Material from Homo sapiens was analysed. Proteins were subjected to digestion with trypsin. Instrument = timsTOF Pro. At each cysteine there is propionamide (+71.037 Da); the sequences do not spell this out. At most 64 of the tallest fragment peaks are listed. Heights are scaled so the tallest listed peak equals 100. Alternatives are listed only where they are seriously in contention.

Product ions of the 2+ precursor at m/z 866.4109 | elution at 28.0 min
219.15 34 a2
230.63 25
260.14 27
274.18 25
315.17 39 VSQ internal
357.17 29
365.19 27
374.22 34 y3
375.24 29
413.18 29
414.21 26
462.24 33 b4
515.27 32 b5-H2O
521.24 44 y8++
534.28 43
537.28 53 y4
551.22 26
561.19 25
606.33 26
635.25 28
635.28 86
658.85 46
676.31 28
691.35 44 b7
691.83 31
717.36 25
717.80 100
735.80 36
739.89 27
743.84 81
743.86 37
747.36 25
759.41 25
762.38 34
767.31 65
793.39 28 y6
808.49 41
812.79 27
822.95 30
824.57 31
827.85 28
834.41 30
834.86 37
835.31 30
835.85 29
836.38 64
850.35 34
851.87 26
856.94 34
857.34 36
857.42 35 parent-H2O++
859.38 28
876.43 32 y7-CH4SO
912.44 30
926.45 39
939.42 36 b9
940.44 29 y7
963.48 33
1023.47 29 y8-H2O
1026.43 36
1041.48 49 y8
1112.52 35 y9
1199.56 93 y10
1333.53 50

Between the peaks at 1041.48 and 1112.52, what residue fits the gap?
The spacing of 71.04 matches alanine (A), whose residue mass is 71.04.

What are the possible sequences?
  FVSQASATM[Oxidation]QQYAQR - secure

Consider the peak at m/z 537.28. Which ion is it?
mz=537.28; ion=y4; description=the last 4 residues (YAQR), charge 1+

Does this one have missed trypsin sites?
Count: 0.